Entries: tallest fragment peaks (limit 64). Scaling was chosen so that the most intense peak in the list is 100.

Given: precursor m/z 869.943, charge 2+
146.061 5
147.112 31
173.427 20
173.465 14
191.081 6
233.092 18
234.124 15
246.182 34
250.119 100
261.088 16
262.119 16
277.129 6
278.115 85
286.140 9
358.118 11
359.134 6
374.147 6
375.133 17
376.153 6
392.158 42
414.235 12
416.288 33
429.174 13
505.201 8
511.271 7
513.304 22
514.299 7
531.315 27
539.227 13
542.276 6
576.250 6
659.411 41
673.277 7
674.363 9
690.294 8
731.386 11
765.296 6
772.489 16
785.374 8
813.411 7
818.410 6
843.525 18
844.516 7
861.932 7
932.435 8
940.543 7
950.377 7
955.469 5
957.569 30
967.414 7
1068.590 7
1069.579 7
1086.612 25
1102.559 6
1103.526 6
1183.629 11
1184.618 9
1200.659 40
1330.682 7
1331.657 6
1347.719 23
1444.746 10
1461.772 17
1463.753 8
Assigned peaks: 147.11 y1 +K | 246.18 y2 +V | 416.29 y4 +GI | 531.32 y5 +D | 659.41 y6 +K | 772.49 y7 +I | 843.53 y8 +A | 957.57 y9 +N | 1086.61 y10 +E | 1200.66 y11 +N | 1347.72 y12 +F | 674.36 y12++ | 1461.77 y13 +N | 731.39 y13++ | 278.12 b2 +NY | 392.16 b3 +N | 539.23 b4 +F | 513.30 y5-H2O | 940.54 y9-NH3 | 1068.59 y10-H2O | 1069.58 y10-NH3 | 1183.63 y11-NH3 | 1330.68 y12-NH3 | 1444.75 y13-NH3 | 261.09 b2-NH3 | 374.15 b3-H2O | 375.13 b3-NH3 | 765.30 b6-NH3 | 950.38 b8-NH3 | 250.12 a2 | 234.12 int. NF-CO | 262.12 int. NF | 286.14 int. DGI | 414.24 int. IKDG | 429.17 int. NENA | 505.20 int. NFNE
Putative peptide: NYNFNENAIKDGIVK (very strong)
Modifications: none
Molecular formula: C77H119N21O25
Calculated mass: 1737.8686 Da
Cleavages seen: 12 of 14
Taxon: Fusobacterium nucleatum
Observed mass: 1737.871 Da
Order not fixed by the main ion series: N1-Y2, G12-I13

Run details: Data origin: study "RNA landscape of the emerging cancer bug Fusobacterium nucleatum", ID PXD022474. The biological source of the sample is Fusobacterium nucleatum subsp. nucleatum ATCC 23726. The protease here was trypsin. Recorded with HCD fragmentation (instrument: Orbitrap Fusion).